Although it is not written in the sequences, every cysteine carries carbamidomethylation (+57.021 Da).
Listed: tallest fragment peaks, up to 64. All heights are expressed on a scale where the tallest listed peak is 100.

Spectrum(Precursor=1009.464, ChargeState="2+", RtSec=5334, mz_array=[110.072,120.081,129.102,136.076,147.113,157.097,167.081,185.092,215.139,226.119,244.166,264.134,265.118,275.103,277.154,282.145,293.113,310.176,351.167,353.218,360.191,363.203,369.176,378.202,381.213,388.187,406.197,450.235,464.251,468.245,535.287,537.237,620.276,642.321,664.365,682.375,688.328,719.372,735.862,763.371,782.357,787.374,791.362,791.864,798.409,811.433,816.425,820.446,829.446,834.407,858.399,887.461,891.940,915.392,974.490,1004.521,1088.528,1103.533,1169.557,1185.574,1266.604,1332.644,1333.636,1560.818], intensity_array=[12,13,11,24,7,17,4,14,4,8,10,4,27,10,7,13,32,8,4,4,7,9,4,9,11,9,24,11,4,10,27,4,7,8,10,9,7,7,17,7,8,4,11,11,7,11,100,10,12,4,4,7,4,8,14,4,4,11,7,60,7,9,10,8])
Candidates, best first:
- [Acetyl]-SYLMTNYESAPPSPQYK | secure
Modified residues: acetylation on the N-terminus
Formula: C91H132N20O30S
Monoisotopic mass: 2016.9139 Da
Matched intensity: 56%
Assigned peaks: 147.113 [y1], 310.176 [y2], 535.287 [y4], 719.372 [y6], 816.425 [y7], 887.461 [y8], 974.490 [y9], 1103.533 [y10], 1266.604 [y11], 293.113 [b2], 406.197 [b3], 537.237 [b4], 915.392 [b7], 129.102 [y1-H2O], 798.409 [y7-H2O], 275.103 [b2-H2O], 388.187 [b3-H2O], 620.276 [b5-H2O], 265.118 [a2], 378.202 [a3], 157.097 [PS-CO internal], 167.081 [PS-H2O internal], 185.092 [PS internal], 226.119 [PQ internal], 264.134 [PPS-H2O internal], 277.154 [YL internal], 282.145 [PPS internal], 136.076 [imm. Y]

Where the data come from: The sample comes from Homo sapiens. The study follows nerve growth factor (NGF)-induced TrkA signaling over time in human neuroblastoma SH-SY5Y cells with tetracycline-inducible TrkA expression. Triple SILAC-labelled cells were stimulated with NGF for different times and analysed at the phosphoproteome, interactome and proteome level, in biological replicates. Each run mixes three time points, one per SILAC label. Sample conditions: strain: SH-SY5Y; material: cells; genotype: tetracycline-inducible TrkA expression, induced; treatment: NGF, unstimulated control (SILAC mix); method: Q Exactive, triple SILAC labelling; extract: whole proteome, fractionated; silac time points: 0, 24, 48 h; fraction: F10. Peptides were generated by digestion with trypsin. The experiment used HCD for fragmentation.